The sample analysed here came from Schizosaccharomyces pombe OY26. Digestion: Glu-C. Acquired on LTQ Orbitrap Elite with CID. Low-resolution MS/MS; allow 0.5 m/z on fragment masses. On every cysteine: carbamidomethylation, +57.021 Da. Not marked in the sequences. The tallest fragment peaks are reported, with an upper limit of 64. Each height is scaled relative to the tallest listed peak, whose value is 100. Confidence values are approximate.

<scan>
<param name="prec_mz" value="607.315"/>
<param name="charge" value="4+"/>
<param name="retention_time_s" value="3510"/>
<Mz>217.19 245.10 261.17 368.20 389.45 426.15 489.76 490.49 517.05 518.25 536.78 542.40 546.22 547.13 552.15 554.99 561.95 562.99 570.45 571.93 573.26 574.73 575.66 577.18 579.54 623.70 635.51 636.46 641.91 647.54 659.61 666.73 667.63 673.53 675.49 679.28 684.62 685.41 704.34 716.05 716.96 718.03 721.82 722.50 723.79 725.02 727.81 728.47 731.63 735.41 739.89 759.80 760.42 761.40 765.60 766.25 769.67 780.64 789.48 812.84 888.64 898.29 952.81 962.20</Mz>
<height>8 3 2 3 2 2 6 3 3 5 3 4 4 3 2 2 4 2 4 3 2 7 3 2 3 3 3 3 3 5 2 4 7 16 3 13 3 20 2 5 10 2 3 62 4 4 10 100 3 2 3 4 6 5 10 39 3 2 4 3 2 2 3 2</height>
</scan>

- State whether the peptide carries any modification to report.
  None.

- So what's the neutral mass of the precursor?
  The neutral mass is 2425.231 Da, from (m/z − 1.00728) × 4.

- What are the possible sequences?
  MIENADKFKQQDKDFAKKLE
How sure: high, 99%

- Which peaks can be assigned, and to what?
  217.19 [a2] | 245.10 [b2] | 261.17 [y2] | 675.49 [y11++] | 679.28 [y17-H2O+++] | 685.41 [y17+++] | 728.47 [y18+++] | 735.41 [y6]

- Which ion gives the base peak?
  m/z 728.47 is y18+++: the last 18 residues (ENADKFKQQDKDFAKKLE), charge 3+.